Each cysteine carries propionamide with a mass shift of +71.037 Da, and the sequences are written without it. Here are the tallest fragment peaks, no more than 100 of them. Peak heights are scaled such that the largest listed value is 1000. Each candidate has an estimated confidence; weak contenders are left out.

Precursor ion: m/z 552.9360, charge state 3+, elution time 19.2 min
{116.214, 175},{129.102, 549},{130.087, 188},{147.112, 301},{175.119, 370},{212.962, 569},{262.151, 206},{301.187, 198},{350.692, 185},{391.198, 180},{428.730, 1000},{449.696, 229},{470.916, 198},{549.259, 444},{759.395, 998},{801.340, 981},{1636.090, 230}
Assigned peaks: 175.119 (y1); 262.151 (y2); 391.198 (y3); 428.730 (y8++); 449.696 (b8++); 549.259 (y5); 759.395 (y7); 801.340 (b7)
Top hit: SRQGEENPPLSAESR (90%)
Elemental formula: C66H109N23O27
Calculated mass: 1655.7863 Da
Precursor error: -0.1 ppm
Cleavages seen: 6 of 14
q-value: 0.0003
Taxon: Bos taurus
Observed mass: 1655.786 Da
Peptide ends: one end was not made by the enzyme

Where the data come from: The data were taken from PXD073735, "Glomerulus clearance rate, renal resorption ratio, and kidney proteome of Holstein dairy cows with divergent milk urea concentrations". The sample was taken from Bos taurus. Sample details: strain: German Holstein; material: kidney cortex and medulla; medium: total mixed ration, 15% crude protein. Protein digestion was performed with trypsin. Instrument for these spectra: Q Exactive HF.